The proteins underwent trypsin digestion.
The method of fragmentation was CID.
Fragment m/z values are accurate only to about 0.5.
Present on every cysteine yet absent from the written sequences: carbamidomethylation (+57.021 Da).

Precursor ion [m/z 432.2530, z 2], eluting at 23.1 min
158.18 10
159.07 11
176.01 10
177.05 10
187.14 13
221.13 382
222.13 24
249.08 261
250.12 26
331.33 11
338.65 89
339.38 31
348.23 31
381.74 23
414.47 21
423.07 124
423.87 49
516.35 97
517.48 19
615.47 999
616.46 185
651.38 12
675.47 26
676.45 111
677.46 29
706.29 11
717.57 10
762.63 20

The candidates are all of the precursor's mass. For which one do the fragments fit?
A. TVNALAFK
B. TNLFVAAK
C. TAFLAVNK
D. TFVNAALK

D
Per candidate, the matched b and y ions number 3 for A, 3 for B, 3 for C and 8 for D.

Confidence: 99%
Fragment assignments:
331.33	y3
516.35	y5
615.47	y6
762.63	y7
381.74	y7(2+)
249.08	b2
348.23	b3
221.13	a2
423.07	prec-18(2+)
517.48	y5 M+1
616.46	y6 M+1